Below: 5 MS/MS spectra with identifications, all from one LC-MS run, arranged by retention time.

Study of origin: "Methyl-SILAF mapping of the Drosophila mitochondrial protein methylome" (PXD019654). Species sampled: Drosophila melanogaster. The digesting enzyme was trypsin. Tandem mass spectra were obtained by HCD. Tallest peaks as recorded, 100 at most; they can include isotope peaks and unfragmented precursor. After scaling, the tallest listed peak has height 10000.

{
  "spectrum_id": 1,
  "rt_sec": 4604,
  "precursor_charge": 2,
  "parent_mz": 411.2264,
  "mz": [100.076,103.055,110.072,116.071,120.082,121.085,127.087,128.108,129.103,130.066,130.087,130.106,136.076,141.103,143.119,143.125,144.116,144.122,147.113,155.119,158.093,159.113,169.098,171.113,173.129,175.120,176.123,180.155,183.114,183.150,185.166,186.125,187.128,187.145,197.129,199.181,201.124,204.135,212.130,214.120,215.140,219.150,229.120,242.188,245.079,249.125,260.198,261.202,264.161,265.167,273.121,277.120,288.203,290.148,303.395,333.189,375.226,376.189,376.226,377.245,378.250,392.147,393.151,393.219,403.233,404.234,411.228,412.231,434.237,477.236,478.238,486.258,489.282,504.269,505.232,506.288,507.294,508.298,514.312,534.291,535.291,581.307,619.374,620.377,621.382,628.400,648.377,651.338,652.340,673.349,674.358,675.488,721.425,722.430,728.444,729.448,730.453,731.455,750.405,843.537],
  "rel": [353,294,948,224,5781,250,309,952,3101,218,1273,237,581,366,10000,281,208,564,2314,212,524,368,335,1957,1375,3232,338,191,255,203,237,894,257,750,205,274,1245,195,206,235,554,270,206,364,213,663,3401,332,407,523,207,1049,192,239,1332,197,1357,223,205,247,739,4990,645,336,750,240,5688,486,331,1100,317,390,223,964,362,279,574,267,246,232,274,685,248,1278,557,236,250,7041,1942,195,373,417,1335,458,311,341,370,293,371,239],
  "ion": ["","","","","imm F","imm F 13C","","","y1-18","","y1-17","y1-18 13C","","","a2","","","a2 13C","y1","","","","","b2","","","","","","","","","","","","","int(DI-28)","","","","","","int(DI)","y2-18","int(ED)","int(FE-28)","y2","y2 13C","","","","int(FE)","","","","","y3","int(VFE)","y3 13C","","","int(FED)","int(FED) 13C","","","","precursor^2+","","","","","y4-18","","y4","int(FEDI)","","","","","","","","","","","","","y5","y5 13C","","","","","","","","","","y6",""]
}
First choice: AVFEDIK - 0.99
Matched intensity: 63%; Bonds covered: 6 of 6; Organism: Drosophila melanogaster; Observed mass: 820.438 Da; Termini: one end was not made by the enzyme

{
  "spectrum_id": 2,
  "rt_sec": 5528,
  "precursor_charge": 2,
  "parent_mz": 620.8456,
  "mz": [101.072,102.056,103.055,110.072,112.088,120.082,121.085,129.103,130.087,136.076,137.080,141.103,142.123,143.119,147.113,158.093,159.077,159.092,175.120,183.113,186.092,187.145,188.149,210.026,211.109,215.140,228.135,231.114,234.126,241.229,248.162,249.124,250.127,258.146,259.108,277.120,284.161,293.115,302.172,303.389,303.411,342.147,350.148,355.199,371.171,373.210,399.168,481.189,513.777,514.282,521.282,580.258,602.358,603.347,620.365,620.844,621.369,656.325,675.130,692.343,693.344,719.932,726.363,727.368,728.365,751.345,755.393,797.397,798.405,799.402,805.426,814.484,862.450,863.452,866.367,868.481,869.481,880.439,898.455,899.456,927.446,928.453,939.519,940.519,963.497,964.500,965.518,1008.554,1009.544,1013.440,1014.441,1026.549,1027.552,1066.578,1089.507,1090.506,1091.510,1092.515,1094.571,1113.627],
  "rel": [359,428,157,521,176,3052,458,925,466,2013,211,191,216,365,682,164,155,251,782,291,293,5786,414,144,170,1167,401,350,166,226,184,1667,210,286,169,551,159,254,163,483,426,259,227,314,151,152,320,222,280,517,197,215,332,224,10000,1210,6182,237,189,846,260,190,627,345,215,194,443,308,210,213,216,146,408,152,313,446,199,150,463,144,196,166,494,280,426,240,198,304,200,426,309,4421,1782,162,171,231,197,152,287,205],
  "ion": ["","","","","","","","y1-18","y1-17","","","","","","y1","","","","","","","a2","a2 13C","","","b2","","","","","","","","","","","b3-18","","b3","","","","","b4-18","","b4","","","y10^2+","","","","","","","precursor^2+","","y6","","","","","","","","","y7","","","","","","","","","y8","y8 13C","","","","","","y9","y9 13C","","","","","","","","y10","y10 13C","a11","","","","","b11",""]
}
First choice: TISAIVLTGSEK, carrying a sodium ion in place of a proton (+21.982 Da) at an undetermined site - 0.90
Organism: Drosophila melanogaster; Observed mass: 1239.677 Da

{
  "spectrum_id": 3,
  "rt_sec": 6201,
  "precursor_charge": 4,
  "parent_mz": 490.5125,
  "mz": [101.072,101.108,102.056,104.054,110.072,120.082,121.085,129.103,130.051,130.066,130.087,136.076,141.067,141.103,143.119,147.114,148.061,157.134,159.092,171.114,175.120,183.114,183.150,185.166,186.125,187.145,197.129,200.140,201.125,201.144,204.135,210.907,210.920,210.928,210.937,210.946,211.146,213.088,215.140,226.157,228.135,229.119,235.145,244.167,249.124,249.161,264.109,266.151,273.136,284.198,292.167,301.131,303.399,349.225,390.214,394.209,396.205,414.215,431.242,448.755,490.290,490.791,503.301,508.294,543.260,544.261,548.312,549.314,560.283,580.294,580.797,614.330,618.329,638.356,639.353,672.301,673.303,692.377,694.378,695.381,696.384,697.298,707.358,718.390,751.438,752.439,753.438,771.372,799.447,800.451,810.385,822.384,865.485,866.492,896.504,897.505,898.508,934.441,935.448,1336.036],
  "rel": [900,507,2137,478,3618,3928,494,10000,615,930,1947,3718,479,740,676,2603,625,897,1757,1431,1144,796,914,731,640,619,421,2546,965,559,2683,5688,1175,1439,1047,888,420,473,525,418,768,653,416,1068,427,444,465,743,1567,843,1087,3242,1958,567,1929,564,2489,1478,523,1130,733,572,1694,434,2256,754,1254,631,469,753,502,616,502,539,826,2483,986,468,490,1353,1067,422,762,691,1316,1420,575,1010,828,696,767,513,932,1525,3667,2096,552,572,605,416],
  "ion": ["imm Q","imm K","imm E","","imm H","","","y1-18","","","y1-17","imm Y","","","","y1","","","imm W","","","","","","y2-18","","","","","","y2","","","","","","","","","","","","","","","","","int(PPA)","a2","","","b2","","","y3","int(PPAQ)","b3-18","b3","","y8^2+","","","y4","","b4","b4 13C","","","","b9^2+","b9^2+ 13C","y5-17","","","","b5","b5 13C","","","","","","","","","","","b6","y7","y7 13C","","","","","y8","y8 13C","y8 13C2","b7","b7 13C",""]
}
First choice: HYLEEVYKPPAQLWGK picked at isotope +1 - 0.99
Matched intensity: 52%; Bonds covered: 12 of 15; Observed mass: 1958.021 Da (M+1 peak)

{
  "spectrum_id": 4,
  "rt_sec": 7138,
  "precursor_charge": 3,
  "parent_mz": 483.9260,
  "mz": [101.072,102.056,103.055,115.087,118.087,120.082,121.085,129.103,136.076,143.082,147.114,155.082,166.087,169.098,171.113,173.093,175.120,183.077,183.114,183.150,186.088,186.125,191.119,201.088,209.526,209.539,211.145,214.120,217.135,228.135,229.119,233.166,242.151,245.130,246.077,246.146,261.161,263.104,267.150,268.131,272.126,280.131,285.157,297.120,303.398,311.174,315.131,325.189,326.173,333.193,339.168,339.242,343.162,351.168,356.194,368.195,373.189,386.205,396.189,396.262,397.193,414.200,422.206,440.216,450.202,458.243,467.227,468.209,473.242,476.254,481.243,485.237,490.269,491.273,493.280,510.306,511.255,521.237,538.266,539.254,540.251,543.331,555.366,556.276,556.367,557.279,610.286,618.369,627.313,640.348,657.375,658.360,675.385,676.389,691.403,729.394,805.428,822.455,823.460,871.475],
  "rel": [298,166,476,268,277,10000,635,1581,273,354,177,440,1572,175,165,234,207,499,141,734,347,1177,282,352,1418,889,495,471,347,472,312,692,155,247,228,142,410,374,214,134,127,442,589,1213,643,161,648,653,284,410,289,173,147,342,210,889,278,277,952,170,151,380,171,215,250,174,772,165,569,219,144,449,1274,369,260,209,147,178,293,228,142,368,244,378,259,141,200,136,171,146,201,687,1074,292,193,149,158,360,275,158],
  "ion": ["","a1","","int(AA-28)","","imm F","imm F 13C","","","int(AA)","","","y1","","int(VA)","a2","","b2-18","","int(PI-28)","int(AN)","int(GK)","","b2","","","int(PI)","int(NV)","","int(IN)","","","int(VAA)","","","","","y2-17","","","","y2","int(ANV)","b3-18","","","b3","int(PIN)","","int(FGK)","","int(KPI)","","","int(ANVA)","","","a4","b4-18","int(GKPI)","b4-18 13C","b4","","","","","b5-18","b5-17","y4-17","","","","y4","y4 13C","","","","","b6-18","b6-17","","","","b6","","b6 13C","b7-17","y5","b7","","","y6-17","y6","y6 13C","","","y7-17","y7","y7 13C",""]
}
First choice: EANVAAAFGKPINF picked at isotope +1 - 0.99
Matched intensity: 66%; Bonds covered: 10 of 13; Organism: Drosophila melanogaster; Observed mass: 1448.756 Da (M+1 peak)

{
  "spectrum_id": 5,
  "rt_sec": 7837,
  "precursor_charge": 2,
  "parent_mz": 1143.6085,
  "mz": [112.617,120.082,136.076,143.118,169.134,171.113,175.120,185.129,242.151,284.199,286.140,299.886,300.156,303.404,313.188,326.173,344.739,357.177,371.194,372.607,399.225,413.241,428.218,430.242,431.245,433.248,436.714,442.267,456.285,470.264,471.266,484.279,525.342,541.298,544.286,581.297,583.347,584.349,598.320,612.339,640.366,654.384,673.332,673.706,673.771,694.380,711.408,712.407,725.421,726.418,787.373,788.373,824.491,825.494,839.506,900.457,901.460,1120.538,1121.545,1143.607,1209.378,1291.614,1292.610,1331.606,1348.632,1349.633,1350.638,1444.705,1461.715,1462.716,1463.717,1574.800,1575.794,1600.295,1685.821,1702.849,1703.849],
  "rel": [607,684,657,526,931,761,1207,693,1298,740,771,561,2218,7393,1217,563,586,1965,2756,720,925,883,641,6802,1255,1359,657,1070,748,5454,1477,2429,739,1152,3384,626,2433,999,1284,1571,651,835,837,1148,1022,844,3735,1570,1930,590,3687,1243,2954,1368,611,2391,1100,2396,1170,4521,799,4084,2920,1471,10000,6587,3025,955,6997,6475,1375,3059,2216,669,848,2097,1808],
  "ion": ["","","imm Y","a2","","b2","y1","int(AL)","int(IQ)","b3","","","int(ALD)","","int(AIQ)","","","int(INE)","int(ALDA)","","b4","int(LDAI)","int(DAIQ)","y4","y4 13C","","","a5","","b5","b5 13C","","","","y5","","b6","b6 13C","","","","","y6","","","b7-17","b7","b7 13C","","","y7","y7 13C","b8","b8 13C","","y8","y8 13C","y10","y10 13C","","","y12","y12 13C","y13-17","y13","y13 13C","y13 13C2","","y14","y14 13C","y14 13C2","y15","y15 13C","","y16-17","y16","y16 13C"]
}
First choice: VALDAIQILGGNGYINENPTGR picked at isotope +1 - 0.99
Matched intensity: 76%; Bonds covered: 16 of 21; Organism: Drosophila melanogaster; Observed mass: 2285.202 Da (M+1 peak)